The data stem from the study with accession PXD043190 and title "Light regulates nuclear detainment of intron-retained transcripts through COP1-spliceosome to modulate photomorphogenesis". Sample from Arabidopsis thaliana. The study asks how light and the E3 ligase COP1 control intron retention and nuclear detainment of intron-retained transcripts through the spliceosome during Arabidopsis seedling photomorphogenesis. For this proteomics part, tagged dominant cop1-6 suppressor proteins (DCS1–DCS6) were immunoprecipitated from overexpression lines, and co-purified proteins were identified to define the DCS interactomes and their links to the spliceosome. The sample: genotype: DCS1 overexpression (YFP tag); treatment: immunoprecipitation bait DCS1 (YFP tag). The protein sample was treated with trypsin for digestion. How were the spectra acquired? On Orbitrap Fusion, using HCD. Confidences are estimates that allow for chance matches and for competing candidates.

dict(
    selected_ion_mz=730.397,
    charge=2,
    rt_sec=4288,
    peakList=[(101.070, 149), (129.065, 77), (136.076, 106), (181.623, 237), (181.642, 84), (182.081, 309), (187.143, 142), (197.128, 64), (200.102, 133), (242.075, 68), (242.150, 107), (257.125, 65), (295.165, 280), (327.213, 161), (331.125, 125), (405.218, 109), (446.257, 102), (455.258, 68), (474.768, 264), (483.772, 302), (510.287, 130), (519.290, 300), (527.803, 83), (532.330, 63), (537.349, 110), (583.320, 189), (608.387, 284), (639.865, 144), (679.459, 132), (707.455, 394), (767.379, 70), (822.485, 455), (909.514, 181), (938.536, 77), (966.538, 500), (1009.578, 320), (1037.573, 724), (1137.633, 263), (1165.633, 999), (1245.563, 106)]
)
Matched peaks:
- 101.070: imm Q
- 129.065: int GA
- 136.076: imm Y
- 182.081: y1
- 200.102: int AQ
- 242.150: int QL
- 257.125: int GAQ
- 295.165: y2
- 327.213: b3
- 331.125: int DSGA
- 446.257: b9-H2O²⁺
- 455.258: b9²⁺
- 474.768: b10-H2O²⁺
- 483.772: b10²⁺
- 510.287: b11-H2O²⁺
- 519.290: b11²⁺
- 537.349: b5
- 583.320: b12²⁺
- 608.387: b6
- 639.865: b13²⁺
- 679.459: a7
- 707.455: b7
- 822.485: b8
- 909.514: b9
- 938.536: a10
- 966.538: b10
- 1009.578: a11
- 1037.573: b11
- 1137.633: a12
- 1165.633: b12
Call: IGRPIAVDSGAQLY (0.99)
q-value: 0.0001 | Protein: Phragmoplastin DRP1C (DRP1C, Q8LF21) | Location: 321-334 | Peptide ends: one end was not made by the enzyme | Order not shown by the fragments: I1-R3, P4-I5